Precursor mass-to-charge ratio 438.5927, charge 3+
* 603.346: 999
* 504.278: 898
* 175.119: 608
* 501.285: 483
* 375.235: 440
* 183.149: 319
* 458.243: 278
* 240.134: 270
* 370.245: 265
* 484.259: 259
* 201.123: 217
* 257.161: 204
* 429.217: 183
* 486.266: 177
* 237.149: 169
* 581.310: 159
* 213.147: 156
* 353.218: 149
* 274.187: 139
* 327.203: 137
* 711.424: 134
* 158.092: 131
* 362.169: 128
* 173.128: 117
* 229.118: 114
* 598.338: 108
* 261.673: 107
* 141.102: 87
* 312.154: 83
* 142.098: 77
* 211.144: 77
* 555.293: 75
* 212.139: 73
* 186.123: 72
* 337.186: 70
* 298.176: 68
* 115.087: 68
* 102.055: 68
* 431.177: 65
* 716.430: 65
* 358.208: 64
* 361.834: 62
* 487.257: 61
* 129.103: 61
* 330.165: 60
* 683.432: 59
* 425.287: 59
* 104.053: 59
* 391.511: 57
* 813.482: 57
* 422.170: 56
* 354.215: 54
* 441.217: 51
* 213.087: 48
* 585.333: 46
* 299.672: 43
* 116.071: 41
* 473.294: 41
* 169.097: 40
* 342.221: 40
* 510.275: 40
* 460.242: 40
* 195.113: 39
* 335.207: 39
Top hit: [Carbamidomethyl]-AKLMPIVETVR (40%); alternatively AK[Carbamidomethyl]LMPIVETVR (35%)
Positional isomers that this scan does not fully resolve.
Annotated peaks, assuming the first: E immonium at 102.055; M immonium at 104.053; y1-NH3 at 158.092; int TV-CO at 173.128; y1 at 175.119; int PI-CO at 183.149; int TV at 201.123; int PI at 211.144; int VE at 229.118; b2-NH3 at 240.134; b2 at 257.161; y2 at 274.187; b5++ at 299.672; int VET-H2O at 312.154; int VET at 330.165; b3-NH3 at 353.218; y3-NH3 at 358.208; b3 at 370.245; y3 at 375.235; a4 at 473.294; b4-NH3 at 484.259; y4-H2O at 486.266; b4 at 501.285; y4 at 504.278; b5-NH3 at 581.310; y5-H2O at 585.333; b5 at 598.338; y5 at 603.346; a6 at 683.432; b6 at 711.424; y6 at 716.430; y7 at 813.482

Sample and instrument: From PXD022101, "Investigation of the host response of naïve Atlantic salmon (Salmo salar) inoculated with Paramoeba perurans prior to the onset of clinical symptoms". Sample: Salmo salar. Recorded for this sample: material: blood serum. Digested with trypsin. The peptide ions were fragmented by HCD; the mass spectrometer was Q Exactive.